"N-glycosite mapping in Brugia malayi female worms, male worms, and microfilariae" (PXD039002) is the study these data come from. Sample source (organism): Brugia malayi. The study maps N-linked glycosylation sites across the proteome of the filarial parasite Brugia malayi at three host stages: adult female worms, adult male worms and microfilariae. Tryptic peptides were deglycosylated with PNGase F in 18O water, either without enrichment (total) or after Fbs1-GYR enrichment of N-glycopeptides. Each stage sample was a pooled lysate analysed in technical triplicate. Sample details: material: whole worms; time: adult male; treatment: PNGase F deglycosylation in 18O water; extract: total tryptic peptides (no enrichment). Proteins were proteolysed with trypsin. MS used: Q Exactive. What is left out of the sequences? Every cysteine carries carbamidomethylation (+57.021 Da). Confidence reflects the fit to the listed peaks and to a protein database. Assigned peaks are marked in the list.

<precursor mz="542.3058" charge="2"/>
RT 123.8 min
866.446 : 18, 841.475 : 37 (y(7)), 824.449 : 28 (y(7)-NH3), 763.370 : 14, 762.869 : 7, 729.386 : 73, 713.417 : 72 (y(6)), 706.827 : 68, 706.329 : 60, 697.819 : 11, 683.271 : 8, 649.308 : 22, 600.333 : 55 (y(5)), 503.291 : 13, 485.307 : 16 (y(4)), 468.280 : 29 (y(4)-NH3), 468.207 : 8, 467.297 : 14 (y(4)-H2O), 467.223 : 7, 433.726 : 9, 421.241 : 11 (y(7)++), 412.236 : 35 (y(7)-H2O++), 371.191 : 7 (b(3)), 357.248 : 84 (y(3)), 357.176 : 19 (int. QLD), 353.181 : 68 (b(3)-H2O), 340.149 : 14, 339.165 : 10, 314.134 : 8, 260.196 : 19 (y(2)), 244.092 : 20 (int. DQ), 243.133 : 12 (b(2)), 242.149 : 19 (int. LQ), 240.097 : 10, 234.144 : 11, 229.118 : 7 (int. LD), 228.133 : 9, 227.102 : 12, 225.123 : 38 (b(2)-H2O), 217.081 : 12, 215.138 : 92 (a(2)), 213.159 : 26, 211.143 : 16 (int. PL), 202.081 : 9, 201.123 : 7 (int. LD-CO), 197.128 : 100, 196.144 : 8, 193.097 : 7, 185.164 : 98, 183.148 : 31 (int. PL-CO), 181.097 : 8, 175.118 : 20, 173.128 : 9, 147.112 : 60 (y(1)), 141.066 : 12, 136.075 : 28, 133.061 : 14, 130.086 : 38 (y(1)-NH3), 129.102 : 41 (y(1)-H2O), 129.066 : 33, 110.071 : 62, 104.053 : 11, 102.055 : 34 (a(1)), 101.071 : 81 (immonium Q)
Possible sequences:
- ELQLDQPLK (0.99)
Chemical formula: C48H82N12O16; Error: -0.1 ppm; Cleavages seen: 7 of 8; Neutral mass: 1082.597 Da; Residues whose order the peaks leave open: E1-L2